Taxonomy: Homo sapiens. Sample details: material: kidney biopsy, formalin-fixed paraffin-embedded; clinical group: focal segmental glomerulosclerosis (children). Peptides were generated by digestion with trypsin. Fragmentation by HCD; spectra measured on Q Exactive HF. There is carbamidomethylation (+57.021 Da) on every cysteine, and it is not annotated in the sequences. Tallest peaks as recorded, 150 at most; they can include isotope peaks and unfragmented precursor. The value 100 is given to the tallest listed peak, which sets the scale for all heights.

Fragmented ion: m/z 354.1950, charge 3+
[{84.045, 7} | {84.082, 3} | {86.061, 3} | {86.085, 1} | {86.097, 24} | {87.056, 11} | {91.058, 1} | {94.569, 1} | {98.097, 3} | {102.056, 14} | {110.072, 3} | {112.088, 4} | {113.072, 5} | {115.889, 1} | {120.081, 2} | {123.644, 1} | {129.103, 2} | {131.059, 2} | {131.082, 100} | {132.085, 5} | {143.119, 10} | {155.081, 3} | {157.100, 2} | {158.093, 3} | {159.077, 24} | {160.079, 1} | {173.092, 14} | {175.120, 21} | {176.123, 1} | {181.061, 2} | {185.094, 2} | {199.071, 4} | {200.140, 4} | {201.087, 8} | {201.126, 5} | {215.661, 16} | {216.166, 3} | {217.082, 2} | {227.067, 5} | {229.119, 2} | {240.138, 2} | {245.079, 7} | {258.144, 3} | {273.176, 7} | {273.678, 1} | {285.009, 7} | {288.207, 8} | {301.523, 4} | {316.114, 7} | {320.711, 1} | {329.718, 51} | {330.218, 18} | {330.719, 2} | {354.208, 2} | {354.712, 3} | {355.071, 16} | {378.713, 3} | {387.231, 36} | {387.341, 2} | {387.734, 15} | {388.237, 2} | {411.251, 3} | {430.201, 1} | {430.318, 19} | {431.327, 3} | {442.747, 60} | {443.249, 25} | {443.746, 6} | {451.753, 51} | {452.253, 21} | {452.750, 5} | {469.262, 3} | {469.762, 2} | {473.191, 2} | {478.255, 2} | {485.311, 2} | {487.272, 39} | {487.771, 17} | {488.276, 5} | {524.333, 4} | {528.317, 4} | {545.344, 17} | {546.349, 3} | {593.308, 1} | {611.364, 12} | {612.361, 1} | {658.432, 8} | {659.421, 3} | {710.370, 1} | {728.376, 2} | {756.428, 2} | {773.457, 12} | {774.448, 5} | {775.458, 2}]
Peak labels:
mz,ion
175.12,y1
288.21,y2
545.34,y4
273.18,y4^2
658.43,y5
329.72,y5^2
773.46,y6
387.23,y6^2
451.75,y7^2
159.08,b2
158.09,y1-NH3
200.14,y3-NH3^2
528.32,y4-NH3
320.71,y5-H2O^2
756.43,y6-NH3
442.75,y7-H2O^2
131.08,a2
199.07,int(SE-H2O)
201.13,int(DL-CO)
217.08,int(SE)
227.07,int(ED-H2O)
229.12,int(DL)
240.14,int(EK-H2O)
245.08,int(ED)
258.14,int(EK)
84.05,imm(E-H2O)
84.08,imm(K-NH3)
86.10,imm(L/I)
102.06,imm(E)
112.09,imm(R-NH3)
132.09,a2+i
160.08,b2+i
176.12,y1+i
273.68,y4^2+i
330.22,y5^2+i
330.72,y5^2+2i
387.73,y6^2+i
388.24,y6^2+2i
443.25,y7-H2O^2+i
443.75,y7-H2O^2+2i
452.25,y7^2+i
546.35,y4+i
Possible peptides:
- ASEDLEKLR 99%
Monoisotopic mass: 1059.5560 Da; From protein: Histone acetyltransferase KAT7 (KAT7, O95251); Protein positions: 317-325; Precursor neutral mass: 1059.563 Da